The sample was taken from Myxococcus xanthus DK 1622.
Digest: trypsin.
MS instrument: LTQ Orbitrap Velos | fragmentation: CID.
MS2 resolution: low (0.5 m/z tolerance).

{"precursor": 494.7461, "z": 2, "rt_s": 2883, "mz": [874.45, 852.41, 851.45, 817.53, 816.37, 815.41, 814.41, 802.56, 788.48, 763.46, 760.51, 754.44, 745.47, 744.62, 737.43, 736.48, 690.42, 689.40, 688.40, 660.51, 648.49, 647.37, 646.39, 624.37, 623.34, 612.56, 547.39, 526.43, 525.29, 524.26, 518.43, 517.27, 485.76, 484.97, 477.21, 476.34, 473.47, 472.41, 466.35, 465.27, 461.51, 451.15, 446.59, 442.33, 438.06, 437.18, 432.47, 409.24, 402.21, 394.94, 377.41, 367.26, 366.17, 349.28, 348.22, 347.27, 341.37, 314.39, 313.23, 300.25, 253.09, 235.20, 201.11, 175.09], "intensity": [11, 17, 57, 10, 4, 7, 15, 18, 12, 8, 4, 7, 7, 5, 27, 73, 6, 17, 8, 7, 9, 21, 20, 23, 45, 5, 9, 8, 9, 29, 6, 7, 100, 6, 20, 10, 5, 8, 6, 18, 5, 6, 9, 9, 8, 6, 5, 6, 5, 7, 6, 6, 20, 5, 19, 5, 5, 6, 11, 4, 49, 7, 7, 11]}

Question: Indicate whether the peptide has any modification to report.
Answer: No modifications to list.

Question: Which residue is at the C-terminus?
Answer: Arginine, i.e. R.

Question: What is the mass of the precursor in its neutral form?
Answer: 987.478 Da, i.e. (m/z − 1.00728) × 2.

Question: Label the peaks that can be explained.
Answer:
175.09 → y1+
524.26 → y4+
623.34 → y5+
736.48 → y6+
851.45 → y7+
253.09 → b2+
366.17 → b3+
465.27 → b4+
814.41 → b7+
235.20 → b2-H2O+
348.22 → b3-H2O+
485.76 → precursor-H2O++
367.26 → b3+ 13C
466.35 → b4+ 13C
525.29 → y4+ 13C
624.37 → y5+ 13C
737.43 → y6+ 13C
815.41 → b7+ 13C
852.41 → y7+ 13C

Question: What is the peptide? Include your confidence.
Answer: HDIVFSDR
Assignment confidence: firm

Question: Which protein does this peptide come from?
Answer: Aminotransferase, class II (MXAN_3748, Q1D5Z3), residues 126 to 133.